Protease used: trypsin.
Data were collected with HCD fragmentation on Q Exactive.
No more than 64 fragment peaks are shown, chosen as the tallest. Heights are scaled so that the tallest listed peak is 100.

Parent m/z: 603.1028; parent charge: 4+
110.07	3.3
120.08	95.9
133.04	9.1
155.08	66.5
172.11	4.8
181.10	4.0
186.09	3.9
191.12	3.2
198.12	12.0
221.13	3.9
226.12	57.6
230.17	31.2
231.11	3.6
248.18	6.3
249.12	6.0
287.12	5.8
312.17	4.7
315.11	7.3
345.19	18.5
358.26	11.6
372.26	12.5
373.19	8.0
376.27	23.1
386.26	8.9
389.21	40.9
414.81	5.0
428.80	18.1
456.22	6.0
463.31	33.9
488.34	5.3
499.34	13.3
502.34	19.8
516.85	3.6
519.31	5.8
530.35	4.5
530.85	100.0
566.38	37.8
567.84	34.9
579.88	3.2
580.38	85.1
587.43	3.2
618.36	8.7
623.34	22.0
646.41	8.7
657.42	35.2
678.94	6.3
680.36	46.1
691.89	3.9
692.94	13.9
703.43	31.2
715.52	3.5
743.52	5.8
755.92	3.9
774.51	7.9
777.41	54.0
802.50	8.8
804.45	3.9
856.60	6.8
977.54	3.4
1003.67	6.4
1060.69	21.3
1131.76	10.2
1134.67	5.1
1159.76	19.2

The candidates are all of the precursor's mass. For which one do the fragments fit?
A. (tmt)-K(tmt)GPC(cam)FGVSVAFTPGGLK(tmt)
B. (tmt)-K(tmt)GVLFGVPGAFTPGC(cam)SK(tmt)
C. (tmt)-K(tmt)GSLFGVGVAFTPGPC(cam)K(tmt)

Choice B, (tmt)-K(tmt)GVLFGVPGAFTPGC(cam)SK(tmt). Matched b and y ions by option: 2 for A, 20 for B and 2 for C.

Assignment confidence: almost certain, 99%
Identified fragments: 120.08 -> imm(F), 133.04 -> imm(C(cam)), 155.08 -> int(PG), 221.13 -> int(FT-CO), 226.12 -> int(PGA), 230.17 -> whole tag, 231.11 -> int(FT-H2O), 249.12 -> int(FT), 312.17 -> y_3 2+, 315.11 -> int(PGC(cam)), 358.26 -> y_1-H2O, 372.26 -> b_3 2+, 373.19 -> int(PGAF), 376.27 -> y_1, 389.21 -> y_5 2+, 428.80 -> b_4 2+, 463.31 -> y_2, 502.34 -> b_5 2+, 530.85 -> b_6 2+, 580.38 -> b_7 2+, 587.43 -> b_1, 623.34 -> y_3, 657.42 -> b_9 2+, 680.36 -> y_4, 692.94 -> b_10 2+, 715.52 -> a_3, 743.52 -> b_3, 777.41 -> y_5, 856.60 -> b_4, 1003.67 -> b_5, 1060.69 -> b_6, 1131.76 -> a_7, 1159.76 -> b_7